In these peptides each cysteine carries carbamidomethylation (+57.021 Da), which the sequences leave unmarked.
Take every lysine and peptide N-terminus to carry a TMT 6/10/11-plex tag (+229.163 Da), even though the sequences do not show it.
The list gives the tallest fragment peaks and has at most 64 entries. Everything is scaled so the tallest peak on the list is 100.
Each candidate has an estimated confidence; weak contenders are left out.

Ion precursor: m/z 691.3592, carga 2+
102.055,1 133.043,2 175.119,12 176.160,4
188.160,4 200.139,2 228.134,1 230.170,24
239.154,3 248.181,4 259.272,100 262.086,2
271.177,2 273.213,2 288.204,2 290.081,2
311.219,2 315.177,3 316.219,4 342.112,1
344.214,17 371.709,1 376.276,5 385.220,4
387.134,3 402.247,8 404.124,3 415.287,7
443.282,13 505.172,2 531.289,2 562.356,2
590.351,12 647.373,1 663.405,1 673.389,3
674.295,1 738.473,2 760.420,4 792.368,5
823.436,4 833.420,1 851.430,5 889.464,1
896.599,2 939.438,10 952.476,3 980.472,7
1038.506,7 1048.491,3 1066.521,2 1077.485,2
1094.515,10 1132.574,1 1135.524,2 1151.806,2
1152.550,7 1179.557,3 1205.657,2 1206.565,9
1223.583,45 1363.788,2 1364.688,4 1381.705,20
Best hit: NVFTCENIR - confident
Formula: C56[13C]4H97N16[15N]O18S
Theoretical neutral mass: 1380.7023 Da
Share of listed intensity explained: 46%
Bonds covered: 7 of 8
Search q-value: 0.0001
From protein: Isochorismatase (dhbB, P45743)
Observed mass: 1380.704 Da
What each peak is:
* 175.119 = y1+
* 288.204 = y2+
* 402.247 = y3+
* 531.289 = y4+
* 792.368 = y6+
* 939.438 = y7+
* 1038.506 = y8+
* 344.214 = b1+
* 443.282 = b2+
* 590.351 = b3+
* 851.430 = b5+
* 980.472 = b6+
* 1094.515 = b7+
* 271.177 = y2-NH3+
* 385.220 = y3-NH3+
* 674.295 = y5-NH3+
* 673.389 = b4-H2O+
* 833.420 = b5-H2O+
* 1077.485 = b7-NH3+
* 316.219 = a1+
* 415.287 = a2+
* 562.356 = a3+
* 823.436 = a5+
* 952.476 = a6+
* 1066.521 = a7+
* 1381.705 = precursor+
* 404.124 = int CEN
* 505.172 = int TCEN
* 102.055 = Imm-E
* 133.043 = Imm-C(cam)
* 230.170 = tag ion

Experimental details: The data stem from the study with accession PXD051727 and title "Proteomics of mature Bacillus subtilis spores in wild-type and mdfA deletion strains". Organism(s): Bacillus subtilis PY79. Sample conditions: strain: PY79; material: mature spores; extract: high pH reversed-phase peptide fraction; fraction: 5. Proteins were subjected to digestion with trypsin. Spectra were acquired on Orbitrap Fusion.